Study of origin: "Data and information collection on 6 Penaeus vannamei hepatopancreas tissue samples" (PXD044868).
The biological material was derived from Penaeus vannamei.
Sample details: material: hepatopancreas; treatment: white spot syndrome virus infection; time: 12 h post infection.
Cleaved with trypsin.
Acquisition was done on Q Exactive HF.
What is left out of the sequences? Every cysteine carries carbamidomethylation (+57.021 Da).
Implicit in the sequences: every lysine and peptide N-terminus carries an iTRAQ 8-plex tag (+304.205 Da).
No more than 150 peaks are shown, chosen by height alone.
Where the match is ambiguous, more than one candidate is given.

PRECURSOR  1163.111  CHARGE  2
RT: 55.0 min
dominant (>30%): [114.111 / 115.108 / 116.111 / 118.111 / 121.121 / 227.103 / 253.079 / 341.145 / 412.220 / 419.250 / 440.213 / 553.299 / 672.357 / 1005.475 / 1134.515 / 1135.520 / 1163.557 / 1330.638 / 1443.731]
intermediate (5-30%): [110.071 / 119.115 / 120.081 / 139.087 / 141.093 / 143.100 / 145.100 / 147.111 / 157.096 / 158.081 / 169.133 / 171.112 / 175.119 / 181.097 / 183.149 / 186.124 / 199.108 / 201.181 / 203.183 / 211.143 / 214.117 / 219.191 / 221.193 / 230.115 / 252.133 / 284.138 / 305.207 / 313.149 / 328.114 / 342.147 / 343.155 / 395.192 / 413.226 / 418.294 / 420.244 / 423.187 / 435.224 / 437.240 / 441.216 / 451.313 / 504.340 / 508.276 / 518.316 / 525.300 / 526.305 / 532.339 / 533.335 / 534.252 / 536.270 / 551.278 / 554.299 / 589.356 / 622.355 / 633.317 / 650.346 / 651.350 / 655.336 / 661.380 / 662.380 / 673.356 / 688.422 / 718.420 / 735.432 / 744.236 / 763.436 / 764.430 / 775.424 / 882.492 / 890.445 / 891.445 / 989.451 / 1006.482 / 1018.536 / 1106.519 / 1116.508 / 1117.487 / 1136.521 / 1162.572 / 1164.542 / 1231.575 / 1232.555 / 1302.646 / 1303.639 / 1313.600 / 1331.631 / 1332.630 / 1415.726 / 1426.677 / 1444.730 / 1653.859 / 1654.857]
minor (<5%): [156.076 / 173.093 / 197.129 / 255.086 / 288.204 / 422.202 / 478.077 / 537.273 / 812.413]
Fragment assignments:
ion	m/z
internal PENV	440.21
internal PEN	341.15
b7	1134.52
b6	1005.48
b9	1330.64
b1	419.25
b10	1443.73
reporter ion	118.11
reporter ion	116.11
b7 isotope	1135.52
internal PENVL	553.30
reporter ion	114.11
reporter ion	115.11
reporter ion	121.12
y6	672.36
b10 isotope	1444.73
b9 isotope	1331.63
reporter ion	119.12
internal PLPENV	650.35
b5	890.45
b2	532.34
b3	661.38
internal PENV isotope	441.22
b6 isotope	1006.48
b4	775.42
internal PLPENV isotope	651.35
internal PENVL isotope	554.30
y8	882.49
b12	1653.86
a7	1106.52
internal PLPEN	551.28
a9	1302.65
a9 isotope	1303.64
b7 2nd isotope	1136.52
internal PEN isotope	342.15
b7-NH3	1117.49
internal PLPE	437.24
b8	1231.58
y6-NH3	655.34
b9 2nd isotope	1332.63
b9-NH3	1313.60
b3 isotope	662.38
a2	504.34
b7-H2O	1116.51
b5 isotope	891.45
b10-NH3	1426.68
b12 isotope	1654.86
a10	1415.73
y6 isotope	673.36
Best hit: NLENDDEPVLPLPENVLT
Chance of being right: 99%
Close rivals: none
Modifications: only the fixed ones
Cleavages seen: 11 of 17
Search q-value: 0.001
Source protein: Dynein light intermediate chain (C7M84_003976, A0A3R7QFP6)
Measured neutral mass: 2324.207 Da
Termini: one end was not made by the enzyme
Order not shown by the fragments: P11-L12, P13-T18